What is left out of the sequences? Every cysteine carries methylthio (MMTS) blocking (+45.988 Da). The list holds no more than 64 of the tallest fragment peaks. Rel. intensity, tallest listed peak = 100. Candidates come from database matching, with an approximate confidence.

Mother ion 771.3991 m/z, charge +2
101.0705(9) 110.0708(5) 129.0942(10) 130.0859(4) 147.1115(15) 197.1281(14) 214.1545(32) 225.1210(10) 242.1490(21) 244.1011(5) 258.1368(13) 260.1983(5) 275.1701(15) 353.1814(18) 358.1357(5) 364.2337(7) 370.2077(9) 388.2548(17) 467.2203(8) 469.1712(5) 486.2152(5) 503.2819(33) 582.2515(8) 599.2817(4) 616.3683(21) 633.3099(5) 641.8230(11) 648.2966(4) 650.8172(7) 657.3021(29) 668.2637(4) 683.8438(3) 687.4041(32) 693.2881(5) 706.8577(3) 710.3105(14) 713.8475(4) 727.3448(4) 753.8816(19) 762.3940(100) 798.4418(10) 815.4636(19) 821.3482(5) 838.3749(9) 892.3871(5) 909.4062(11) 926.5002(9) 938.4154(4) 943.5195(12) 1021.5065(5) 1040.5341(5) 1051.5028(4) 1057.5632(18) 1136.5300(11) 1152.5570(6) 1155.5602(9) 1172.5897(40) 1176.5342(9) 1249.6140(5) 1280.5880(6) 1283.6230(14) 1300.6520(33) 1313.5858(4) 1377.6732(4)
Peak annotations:
| m/z | ion |
|---|---|
| 762.3940 | precursor-H2O²⁺ |
| 1172.5897 | y10 |
| 503.2819 | y4 |
| 1300.6520 | y11 |
| 687.4041 | y6 |
| 214.1545 | a2 |
| 242.1490 | b2 |
| 616.3683 | y5 |
| 815.4636 | y7 |
| 353.1814 | b3-NH3 |
| 1057.5632 | y9 |
| 388.2548 | y3 |
| 275.1701 | y2 |
| 147.1115 | y1 |
| 1283.6230 | y11-NH3 |
| 710.3105 | b6-NH3 |
| 943.5195 | y8 |
| 641.8230 | y11-H2O²⁺ |
| 1136.5300 | b10-H2O |
| 909.4062 | b8-NH3 |
| 225.1210 | b2-NH3 |
| 798.4418 | y7-NH3 |
| 1155.5602 | y10-NH3 |
| 926.5002 | y8-NH3 |
| 838.3749 | b7-NH3 |
| 101.0705 | a1 |
| 370.2077 | b3 |
| 582.2515 | b5-NH3 |
| 467.2203 | b4-H2O |
| 650.8172 | y11²⁺ |
| 358.1357 | int(QDN) |
| 1021.5065 | b9-H2O |
| 1249.6140 | b11-H2O |
| 1040.5341 | y9-NH3 |
| 130.0859 | y1-NH3 |
| 599.2817 | b5 |
| 1377.6732 | b12-H2O |
| 727.3448 | b6 |
Proposed sequence: QLQDNQQALDLQK
Match confidence: very high, 99%
Modified residues: none | Formula: C64H108N20O24 | Calculated mass: 1540.7845 Da | Matched intensity: 77% | Cleavages seen: 11 of 12 | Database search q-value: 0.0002 | Neutral mass: 1540.784 Da | Residues the ladder does not order: Q1-L2

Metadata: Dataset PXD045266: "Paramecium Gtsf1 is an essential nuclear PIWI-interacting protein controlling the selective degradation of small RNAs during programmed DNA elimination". This sample is of Paramecium triaurelia origin. Experimental condition: strain: 51; material: whole cells; time: about 1.5 h before onset of autogamy; extract: anti-FLAG immunoprecipitation. Digestion protease: trypsin. Note that the instrument was LTQ Orbitrap Elite.